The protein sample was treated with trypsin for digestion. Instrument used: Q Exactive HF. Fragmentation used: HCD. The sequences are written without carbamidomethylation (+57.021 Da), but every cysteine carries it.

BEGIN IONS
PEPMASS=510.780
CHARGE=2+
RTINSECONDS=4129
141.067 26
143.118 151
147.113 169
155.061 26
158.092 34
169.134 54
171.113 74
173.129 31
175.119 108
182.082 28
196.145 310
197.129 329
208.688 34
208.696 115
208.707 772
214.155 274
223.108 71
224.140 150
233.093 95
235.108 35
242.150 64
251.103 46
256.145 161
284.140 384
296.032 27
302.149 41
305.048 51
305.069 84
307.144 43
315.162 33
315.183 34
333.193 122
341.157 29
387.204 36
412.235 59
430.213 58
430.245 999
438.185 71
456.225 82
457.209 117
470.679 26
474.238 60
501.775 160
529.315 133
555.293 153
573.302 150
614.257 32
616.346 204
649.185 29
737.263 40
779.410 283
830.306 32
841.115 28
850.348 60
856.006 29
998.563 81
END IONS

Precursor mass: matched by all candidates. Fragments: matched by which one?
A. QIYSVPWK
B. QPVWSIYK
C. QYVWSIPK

Candidate A, QIYSVPWK. b and y ions that find a matching peak: 7 for A, 1 for B and 1 for C.

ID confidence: 99%
Assigned peaks: 430.245 is y3, 284.140 is int PW, 197.129 is int VP, 779.410 is y6, 214.155 is a2, 616.346 is y5, 147.113 is y1, 256.145 is int PW-CO, 501.775 is precursor-H2O(2+), 573.302 is b5-H2O, 224.140 is b2-H2O, 529.315 is y4, 333.193 is y2, 233.093 is int YS-H2O, 223.108 is int YS-CO, 242.150 is b2, 474.238 is b4-H2O, 412.235 is y3-H2O, 169.134 is int VP-CO, 251.103 is int YS, 387.204 is b3-H2O, 315.183 is y2-H2O